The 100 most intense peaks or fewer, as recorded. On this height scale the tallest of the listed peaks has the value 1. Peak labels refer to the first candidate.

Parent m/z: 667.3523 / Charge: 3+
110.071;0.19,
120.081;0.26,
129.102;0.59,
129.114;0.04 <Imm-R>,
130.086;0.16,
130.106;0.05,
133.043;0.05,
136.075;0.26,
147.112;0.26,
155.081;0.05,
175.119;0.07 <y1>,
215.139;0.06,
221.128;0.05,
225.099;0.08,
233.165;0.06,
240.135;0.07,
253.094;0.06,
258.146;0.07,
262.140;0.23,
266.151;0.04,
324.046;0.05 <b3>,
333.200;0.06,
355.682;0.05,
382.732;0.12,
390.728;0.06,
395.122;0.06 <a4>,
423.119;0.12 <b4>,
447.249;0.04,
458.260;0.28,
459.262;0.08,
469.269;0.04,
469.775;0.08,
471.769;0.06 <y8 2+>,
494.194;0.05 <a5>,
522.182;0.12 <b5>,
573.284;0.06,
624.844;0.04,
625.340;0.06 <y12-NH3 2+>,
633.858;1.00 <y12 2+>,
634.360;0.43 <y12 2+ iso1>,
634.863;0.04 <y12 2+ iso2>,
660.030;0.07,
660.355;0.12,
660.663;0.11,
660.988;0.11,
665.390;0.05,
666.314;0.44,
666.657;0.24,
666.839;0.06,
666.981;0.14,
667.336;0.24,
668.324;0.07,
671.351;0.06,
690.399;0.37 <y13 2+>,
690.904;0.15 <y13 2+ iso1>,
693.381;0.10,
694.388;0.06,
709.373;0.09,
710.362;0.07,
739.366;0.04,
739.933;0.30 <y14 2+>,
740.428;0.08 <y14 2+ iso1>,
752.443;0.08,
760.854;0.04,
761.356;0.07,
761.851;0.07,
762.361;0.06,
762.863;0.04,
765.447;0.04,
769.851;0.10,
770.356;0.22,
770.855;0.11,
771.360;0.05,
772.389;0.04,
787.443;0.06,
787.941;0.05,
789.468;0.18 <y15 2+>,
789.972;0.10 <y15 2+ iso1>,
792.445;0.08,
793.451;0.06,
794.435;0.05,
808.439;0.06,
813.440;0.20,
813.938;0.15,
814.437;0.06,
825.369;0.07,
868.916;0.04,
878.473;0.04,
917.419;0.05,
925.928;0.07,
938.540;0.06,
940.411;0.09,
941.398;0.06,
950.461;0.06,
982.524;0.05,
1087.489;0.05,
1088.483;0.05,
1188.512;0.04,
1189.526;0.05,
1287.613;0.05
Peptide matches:
- GC[Trioxidation]DVVVIPAGVPRKPGMTR	possible, 40%
Neutral mass: 1999.035 Da

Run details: Organisms in this study: Homo sapiens and Mus musculus. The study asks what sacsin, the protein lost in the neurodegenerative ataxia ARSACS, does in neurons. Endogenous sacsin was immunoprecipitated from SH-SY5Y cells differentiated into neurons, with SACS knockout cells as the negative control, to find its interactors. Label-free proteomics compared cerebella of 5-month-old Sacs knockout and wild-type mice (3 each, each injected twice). Sample details: strain: C57BL/6; material: cerebellum; genotype: Sacs knockout; extract: whole tissue lysate (8 M urea); method: Orbitrap Exploris 480. The peptides result from digestion with trypsin. Fragmentation | HCD.